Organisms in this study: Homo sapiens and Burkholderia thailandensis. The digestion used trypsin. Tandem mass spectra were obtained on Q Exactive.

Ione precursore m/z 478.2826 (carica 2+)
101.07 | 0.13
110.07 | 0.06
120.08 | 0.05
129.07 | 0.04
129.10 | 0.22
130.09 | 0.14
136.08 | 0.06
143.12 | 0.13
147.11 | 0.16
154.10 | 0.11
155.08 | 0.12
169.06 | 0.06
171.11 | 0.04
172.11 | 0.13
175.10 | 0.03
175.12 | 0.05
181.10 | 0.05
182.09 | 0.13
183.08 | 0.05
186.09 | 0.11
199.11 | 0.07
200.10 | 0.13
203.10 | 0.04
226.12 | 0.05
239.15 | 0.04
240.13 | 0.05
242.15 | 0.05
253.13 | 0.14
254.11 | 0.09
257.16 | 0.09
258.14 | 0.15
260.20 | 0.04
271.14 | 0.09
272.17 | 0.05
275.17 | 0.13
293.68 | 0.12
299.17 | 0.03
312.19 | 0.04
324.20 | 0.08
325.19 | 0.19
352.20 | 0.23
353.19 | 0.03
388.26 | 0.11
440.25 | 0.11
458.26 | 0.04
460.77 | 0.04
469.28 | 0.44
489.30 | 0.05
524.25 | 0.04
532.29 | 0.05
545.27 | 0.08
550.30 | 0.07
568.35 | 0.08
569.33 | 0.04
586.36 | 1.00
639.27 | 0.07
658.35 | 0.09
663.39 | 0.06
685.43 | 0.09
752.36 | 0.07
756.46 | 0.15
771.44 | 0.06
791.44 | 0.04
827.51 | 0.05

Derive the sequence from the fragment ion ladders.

At charge 2+, a precursor m/z of 478.2826 gives a neutral mass of 954.551 Da.

Here is the y series, read from the C-terminus and starting from water plus a proton (19.018):
y1 147.11: +128.09 = K
y2 275.17: +128.06 = Q
y3 388.26: +113.09 = L/I
y4 489.30: +101.04 = T
y5 586.36: +97.06 = P
y6 685.43: +99.07 = V
y7 756.46: +71.03 = A
y8 827.51: +71.05 = A
Subtracting the last y ion from MH+: 128.05 = Q

b series, reading in from the N-terminus, initial value a proton (1.007):
b2 200.10: +199.09 = a gap (could be A + Q, in either order)
b3 271.14: +71.04 = A

With a calculated mass of 954.550 Da, QAAVPTLQK is the matched peptide. Note that the steps do not separate L from I.

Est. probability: 0.99
Peak labels: 101.07 [a1], 129.10 [y1-H2O], 130.09 [y1-NH3], 143.12 [int(AV-CO)], 147.11 [y1], 171.11 [int(AV)], 172.11 [a2], 181.10 [int(PT-H2O)], 182.09 [b2-H2O], 183.08 [b2-NH3], 199.11 [int(PT)], 200.10 [b2], 242.15 [int(LQ)], 253.13 [b3-H2O], 254.11 [b3-NH3], 257.16 [y2-H2O], 258.14 [y2-NH3], 271.14 [b3], 275.17 [y2], 293.68 [y5(2+)], 312.19 [int(PTL)], 352.20 [b4-H2O], 388.26 [y3], 440.25 [int(PTLQ)], 469.28 [prec-H2O(2+)], 489.30 [y4], 550.30 [b6-H2O], 568.35 [y5-H2O], 569.33 [y5-NH3], 586.36 [y5], 663.39 [b7-H2O], 685.43 [y6], 756.46 [y7], 791.44 [b8-H2O], 827.51 [y8]